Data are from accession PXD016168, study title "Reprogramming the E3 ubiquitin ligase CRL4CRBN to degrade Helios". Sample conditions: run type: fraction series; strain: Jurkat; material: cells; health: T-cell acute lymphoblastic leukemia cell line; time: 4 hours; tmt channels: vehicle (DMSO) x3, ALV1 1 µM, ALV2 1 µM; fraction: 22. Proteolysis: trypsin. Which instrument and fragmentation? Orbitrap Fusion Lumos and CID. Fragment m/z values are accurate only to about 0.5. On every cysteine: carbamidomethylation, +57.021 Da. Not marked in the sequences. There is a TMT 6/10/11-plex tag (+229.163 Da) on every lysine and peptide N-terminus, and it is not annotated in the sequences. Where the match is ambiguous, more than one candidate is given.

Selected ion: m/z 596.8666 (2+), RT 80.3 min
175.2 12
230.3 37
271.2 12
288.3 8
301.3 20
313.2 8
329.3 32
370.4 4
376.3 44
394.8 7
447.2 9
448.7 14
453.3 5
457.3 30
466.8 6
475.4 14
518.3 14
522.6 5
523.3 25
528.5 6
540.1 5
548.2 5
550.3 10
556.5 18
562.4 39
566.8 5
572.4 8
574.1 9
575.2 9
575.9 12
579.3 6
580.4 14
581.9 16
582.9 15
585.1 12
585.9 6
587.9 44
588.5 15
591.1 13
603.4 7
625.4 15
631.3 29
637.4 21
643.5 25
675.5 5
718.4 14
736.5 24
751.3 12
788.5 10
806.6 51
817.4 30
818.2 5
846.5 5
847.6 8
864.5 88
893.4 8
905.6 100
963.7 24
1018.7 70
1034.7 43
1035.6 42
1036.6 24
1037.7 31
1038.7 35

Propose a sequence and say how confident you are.
1. VQVSYVIR (confident)

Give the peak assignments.
175.2: y1; 288.3: y2; 550.3: y4; 637.4: y5; 736.5: y6; 864.5: y7; 329.3: b1; 457.3: b2; 556.5: b3; 643.5: b4; 806.6: b5; 905.6: b6; 1018.7: b7; 271.2: y2-NH3; 370.4: y3-NH3; 846.5: y7-H2O; 625.4: b4-H2O; 788.5: b5-H2O; 301.3: a1; 528.5: a3; 587.9: p-H2O^2+